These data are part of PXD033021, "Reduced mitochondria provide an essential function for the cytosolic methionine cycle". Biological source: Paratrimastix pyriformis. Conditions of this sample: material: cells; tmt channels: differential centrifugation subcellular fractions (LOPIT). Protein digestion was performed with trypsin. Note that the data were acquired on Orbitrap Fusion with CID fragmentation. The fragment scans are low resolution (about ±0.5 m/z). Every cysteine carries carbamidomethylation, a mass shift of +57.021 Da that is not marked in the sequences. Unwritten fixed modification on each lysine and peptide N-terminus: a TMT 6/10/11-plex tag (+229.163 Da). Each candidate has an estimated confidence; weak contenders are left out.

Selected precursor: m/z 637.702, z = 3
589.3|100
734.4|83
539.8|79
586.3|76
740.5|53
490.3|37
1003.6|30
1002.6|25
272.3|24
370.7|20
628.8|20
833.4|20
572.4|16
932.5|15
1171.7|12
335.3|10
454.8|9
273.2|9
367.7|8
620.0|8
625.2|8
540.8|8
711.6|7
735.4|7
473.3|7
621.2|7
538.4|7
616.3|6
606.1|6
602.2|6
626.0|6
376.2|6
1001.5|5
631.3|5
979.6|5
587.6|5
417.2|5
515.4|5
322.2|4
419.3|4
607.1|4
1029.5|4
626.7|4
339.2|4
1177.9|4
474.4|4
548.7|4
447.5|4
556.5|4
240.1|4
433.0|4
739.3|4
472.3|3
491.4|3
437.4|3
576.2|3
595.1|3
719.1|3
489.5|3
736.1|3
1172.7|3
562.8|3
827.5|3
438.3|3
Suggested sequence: ITQPAPAAVVPVTDFR, 99%
Theoretical neutral mass: 1910.0828 Da | Intensity explained: 72% | Organism: Paratrimastix pyriformis | Neutral mass: 1910.084 Da
Peak annotations: y2 +FR = 322.2; y3 +D = 437.4; y6 +PVT = 734.4; y6 2+ = 367.7; y7 +V = 833.4; y7 2+ = 417.2; y8 +V = 932.5; y9 +A = 1003.6; y11 +PA = 1171.7; y11 2+ = 586.3; b3 +ITQ = 572.4; b4 2+ +P = 335.3; b5 +A = 740.5; b5 2+ = 370.7; b7 2+ +PA = 454.8; b8 +A = 979.6; b8 2+ = 490.3; b9 2+ +V = 539.8; b10 +V = 1177.9; b10 2+ = 589.3; b11-H2O 2+ = 628.8; y6 isotope = 735.4; y11 isotope = 1172.7